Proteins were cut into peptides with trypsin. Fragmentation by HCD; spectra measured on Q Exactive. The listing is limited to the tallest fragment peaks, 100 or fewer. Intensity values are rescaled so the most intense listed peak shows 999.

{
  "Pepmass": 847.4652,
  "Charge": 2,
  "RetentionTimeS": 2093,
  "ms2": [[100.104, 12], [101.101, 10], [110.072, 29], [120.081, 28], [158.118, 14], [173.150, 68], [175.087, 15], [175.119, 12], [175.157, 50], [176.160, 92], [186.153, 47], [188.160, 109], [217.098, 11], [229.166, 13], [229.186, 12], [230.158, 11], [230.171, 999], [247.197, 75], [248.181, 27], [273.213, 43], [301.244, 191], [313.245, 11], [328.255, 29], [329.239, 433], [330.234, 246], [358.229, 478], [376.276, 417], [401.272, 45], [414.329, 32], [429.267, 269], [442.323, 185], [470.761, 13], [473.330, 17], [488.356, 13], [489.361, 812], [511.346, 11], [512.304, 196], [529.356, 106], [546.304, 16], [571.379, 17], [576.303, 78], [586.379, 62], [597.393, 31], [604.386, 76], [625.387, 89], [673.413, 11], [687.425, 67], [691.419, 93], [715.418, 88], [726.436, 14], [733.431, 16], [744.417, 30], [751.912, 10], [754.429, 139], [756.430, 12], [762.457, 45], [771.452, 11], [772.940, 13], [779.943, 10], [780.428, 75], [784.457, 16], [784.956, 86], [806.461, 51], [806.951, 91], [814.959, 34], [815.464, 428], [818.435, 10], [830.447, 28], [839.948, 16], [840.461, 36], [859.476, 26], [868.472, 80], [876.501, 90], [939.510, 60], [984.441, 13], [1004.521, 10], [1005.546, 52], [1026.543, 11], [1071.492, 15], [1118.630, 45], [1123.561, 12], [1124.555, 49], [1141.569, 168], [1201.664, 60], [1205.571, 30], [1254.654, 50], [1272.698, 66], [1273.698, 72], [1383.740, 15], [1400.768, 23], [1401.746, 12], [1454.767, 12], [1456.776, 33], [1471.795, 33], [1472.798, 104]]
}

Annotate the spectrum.
y1 +K[+229.1629] at 376.276, y2 +I at 489.361, y3 +D at 604.386, y4 +S at 691.419, y5 +A at 762.457, y6 +N at 876.501, y7 +E at 1005.546, y8 +L at 1118.630, b1 +[+229.1629]-Q at 358.229, b2 +A at 429.267, b3 +M[+15.9949] at 576.303, b5 +LE at 818.435, b9 at 1205.571, y3-H2O at 586.379, y4-H2O at 673.413, y6-NH3 at 859.476, y9-CH4SO at 1201.664, y10-CH4SO at 1272.698, b3-CH4SO at 512.304, b4-CH4SO at 625.387, b5-CH4SO at 754.429, b6-CH4SO at 868.472, b7-CH4SO at 939.510, b8-CH4SO at 1026.543, b9-CH4SO at 1141.569, b10-CH4SO at 1254.654, a1 at 330.234, a2 at 401.272, parent-CH4SO²⁺ at 815.464, tag ion at 230.171, y10-CH4SO isotope at 1273.698

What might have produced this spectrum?
[+229.1629]-QAM[+15.9949]LENASDIK[+229.1629] [99%]

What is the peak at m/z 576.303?
m/z 576.303 corresponds to b3, i.e. the first 3 residues (QAM), charge 1+.